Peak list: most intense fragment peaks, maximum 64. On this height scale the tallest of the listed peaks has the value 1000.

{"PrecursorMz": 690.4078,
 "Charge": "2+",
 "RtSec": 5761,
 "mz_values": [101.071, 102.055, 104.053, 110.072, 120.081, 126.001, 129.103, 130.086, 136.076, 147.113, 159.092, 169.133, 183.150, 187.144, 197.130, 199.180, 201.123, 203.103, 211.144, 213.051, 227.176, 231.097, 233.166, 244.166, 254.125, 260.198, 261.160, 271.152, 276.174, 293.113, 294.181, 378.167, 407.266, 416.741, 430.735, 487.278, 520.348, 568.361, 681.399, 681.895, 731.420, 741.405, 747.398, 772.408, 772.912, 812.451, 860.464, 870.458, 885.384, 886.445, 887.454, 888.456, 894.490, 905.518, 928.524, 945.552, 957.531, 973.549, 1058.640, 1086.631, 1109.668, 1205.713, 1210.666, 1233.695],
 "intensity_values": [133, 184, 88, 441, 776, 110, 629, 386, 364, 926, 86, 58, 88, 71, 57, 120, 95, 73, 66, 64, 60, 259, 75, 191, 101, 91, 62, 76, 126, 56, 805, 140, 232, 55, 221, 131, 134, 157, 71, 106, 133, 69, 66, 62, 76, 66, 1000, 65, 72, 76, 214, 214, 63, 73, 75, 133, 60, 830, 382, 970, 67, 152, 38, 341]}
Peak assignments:
- y_1+ +K, 147.11
- y_2+ +F, 294.18
- y_3+ +L, 407.27
- y_4+ +L, 520.35
- y_6+ +YE, 812.45
- y_9+ +IAI, 1109.67
- b_2+ +NR, 271.15
- b_5+ +IAI, 568.36
- b_6+ +Y, 731.42
- b_7+ +E, 860.46
- b_7++, 430.74
- b_8+ +L, 973.55
- b_8++, 487.28
- b_9+ +L, 1086.63
- b_10+ +F, 1233.70
- y_1-H2O+, 129.10
- y_1-NH3+, 130.09
- b_2-NH3+, 254.13
- a_8+, 945.55
- a_9+, 1058.64
- a_10+, 1205.71
- parent-H2O++, 681.40
- parent-NH3++, 681.90
- int. LL-CO, 199.18
- int. LL, 227.18
- int. LF-CO, 233.17
- int. LF, 261.16
- int. YE, 293.11
- imm E, 102.06
- imm F, 120.08
- imm Y, 136.08
Putative peptide: NRIAIYELLFK [99%]
Chemical formula: C66H106N16O16 | Theoretical neutral mass: 1378.7973 Da | Precursor mass error: +2.7 ppm | Share of listed intensity explained: 73%

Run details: Taxon: Mus musculus. Recorded for this sample: strain: C57BL/10J; extract: SDS lysate, MED FASP LysC and trypsin digest. Proteins were subjected to digestion with trypsin. How were the spectra acquired? On Q Exactive HF, using HCD.